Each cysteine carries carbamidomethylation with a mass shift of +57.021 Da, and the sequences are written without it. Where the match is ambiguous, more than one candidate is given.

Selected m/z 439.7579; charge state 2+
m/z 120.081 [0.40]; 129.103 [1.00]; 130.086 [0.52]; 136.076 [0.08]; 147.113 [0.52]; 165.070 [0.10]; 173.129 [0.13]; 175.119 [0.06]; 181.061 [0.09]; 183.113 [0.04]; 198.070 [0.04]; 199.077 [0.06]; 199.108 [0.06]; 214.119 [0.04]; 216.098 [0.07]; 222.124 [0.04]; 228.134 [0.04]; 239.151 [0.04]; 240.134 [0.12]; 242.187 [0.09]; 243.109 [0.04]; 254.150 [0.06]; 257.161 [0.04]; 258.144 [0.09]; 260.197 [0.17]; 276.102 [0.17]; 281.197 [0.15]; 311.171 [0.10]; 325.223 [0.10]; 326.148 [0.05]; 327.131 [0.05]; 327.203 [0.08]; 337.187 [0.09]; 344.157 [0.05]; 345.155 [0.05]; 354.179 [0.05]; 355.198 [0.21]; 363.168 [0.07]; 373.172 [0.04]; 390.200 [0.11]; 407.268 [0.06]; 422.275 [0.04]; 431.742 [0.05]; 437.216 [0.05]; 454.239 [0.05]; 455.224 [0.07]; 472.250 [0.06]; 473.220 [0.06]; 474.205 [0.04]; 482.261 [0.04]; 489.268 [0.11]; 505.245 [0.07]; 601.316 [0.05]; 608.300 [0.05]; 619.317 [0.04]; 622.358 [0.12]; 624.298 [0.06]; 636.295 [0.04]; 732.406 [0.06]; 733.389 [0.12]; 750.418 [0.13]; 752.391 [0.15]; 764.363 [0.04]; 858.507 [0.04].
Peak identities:
- 120.081: immonium F
- 129.103: y1-H2O
- 130.086: y1-NH3
- 147.113: y1
- 239.151: b2-H2O
- 240.134: b2-NH3
- 242.187: y2-H2O
- 257.161: b2
- 260.197: y2
- 326.148: int. QNT-H2O
- 344.157: int. QNT
- 345.155: int. NTF-H2O
- 354.179: b3-NH3
- 363.168: int. NTF
- 407.268: y3
- 454.239: b4-H2O
- 455.224: b4-NH3
- 472.250: b4
- 601.316: b5-H2O
- 619.317: b5
- 622.358: y5
- 732.406: b6
- 733.389: y6-NH3
- 750.418: y6
Matches:
1) KQNTFLK (confidence 99%)
Molecular formula: C40H67N11O11
Intensity explained: 57%
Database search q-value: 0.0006
Measured neutral mass: 877.501 Da

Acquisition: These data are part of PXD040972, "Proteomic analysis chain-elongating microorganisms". Protease used: trypsin. Instrument: Q Exactive, HCD.